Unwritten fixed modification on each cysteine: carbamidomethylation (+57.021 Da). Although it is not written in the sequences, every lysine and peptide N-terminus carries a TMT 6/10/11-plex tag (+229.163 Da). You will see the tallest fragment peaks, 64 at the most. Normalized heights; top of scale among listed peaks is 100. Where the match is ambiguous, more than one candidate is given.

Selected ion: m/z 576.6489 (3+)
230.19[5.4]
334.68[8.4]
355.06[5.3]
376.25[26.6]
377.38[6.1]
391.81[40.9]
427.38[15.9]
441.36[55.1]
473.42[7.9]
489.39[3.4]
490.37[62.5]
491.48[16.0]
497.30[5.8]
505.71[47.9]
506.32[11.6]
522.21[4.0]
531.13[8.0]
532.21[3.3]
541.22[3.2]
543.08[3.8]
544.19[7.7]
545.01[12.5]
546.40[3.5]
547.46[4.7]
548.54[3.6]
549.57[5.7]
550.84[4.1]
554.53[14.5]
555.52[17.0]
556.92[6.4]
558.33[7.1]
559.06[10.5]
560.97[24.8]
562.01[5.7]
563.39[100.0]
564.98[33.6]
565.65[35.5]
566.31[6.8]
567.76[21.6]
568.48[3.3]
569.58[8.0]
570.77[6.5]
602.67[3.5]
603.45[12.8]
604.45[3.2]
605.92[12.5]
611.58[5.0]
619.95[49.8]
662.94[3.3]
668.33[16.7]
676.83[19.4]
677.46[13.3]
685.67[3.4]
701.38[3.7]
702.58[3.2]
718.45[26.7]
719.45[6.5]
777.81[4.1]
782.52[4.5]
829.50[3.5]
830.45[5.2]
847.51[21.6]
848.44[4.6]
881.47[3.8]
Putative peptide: SHDVNVEDLNK
Assignment confidence: 0.99
Modifications: only the fixed ones; Chemical formula: C68[13C]8H124N18[15N]2O25; Mass error: -0.4 ppm; Share of listed intensity explained: 60%; Cleavages seen: 7 of 10; From protein: Uveal autoantigen with coiled-coil domains and ankyrin repeats (Uaca, Q8CGB3); Precursor neutral mass: 1726.925 Da; Residues the ladder does not order: S1-V4
Peak labels: 563.39 is b8++; 490.37 is y2; 441.36 is b6++; 619.95 is b9++; 505.71 is b7++; 391.81 is b5++; 718.45 is y4; 376.25 is y1; 847.51 is y5; 676.83 is b10++; 668.33 is b4; 491.48 is y2 13C; 554.53 is b8-H2O++; 603.45 is y3; 334.68 is b4++; 719.45 is y4 13C; 377.38 is y1 13C; 848.44 is y5 13C; 782.52 is b5; 881.47 is b6; 829.50 is y5-H2O; 604.45 is y3 13C

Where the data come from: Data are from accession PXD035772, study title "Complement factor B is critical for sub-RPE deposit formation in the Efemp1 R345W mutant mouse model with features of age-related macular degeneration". The sample under study is from Mus musculus. The sample was digested using trypsin. Note that the data were acquired on Orbitrap Fusion Lumos with CID fragmentation. Fragment masses are of low resolution, good to about 0.5 m/z.